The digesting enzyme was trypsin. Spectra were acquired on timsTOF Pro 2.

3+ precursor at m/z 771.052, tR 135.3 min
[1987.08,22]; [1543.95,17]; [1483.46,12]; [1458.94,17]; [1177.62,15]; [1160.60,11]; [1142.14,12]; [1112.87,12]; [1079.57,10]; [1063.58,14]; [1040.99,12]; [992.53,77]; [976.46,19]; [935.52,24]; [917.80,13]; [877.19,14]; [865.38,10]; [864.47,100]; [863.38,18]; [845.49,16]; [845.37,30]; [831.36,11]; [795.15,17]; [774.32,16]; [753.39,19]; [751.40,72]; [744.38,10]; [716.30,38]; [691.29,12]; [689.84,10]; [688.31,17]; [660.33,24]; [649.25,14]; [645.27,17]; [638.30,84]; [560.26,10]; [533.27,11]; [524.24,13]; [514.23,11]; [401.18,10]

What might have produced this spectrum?
LTADDEAFLSANAGAILSQFEK
Estimated confidence: 99%

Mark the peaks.
y4-18 = 533.27; y5 = 638.30; b6 = 645.27; a7 = 688.31; b7 = 716.30; y6 = 751.40; b8-18 = 845.37; b8 = 863.38; y7 = 864.47; y8 = 935.52; b9 = 976.46; y9 = 992.53; y10 = 1063.58; y11-17 = 1160.60; y11 = 1177.62

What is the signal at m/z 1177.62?
m/z 1177.62 is y11: the last 11 residues (NAGAILSQFEK), charge 1+.

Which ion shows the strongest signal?
Ion y7 is the peak at m/z 864.47: the last 7 residues (ILSQFEK), charge 1+.

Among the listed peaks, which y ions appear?
y5, y6, y7, y8, y9, y10 and y11.

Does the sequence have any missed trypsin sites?
No, none.